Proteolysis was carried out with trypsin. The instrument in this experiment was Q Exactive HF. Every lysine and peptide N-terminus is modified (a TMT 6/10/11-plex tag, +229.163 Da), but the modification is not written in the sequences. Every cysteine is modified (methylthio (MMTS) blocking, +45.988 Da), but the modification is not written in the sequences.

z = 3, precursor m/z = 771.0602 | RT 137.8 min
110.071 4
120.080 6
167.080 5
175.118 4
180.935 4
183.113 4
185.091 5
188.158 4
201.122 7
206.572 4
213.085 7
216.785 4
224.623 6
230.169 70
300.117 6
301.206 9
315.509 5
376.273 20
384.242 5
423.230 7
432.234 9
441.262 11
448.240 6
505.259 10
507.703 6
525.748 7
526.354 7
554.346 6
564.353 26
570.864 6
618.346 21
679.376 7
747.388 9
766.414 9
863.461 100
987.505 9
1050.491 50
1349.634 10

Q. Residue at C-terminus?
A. K = lysine.

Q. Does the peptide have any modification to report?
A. Yes: oxidation on M2.

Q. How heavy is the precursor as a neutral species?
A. 2310.159 Da, the result of (m/z minus 1.00728) times 3.

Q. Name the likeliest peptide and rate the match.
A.
#1 AM(+15.99)GIETSDIADVPSDTSK, probability 0.99

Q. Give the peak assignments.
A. 167.08 internal PS-H2O, 185.09 internal PS, 230.17 cleaved tag, 300.12 internal PSD, 301.21 b1, 376.27 y1, 384.24 b2-CH4SO, 423.23 y6-H2O^2, 432.23 y6^2, 441.26 b3-CH4SO, 448.24 b2, 505.26 b3, 554.35 b4-CH4SO, 564.35 y3, 618.35 b4, 679.38 y4, 747.39 b5, 766.41 y5, 863.46 y6, 1050.49 b8, 1349.63 b11

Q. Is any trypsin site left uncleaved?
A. The peptide contains none.

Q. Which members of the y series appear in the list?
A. y1, y3, y4, y5 and y6.

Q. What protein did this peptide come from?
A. 1-phosphatidylinositol 4,5-bisphosphate phosphodiesterase beta-4 (Plcb4, Q9QW07, Rattus norvegicus), residues 854 to 871 (other genes whose proteins hold it: 2).

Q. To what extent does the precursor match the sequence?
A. Calculated m/z: 771.0628; error: -3.4 ppm.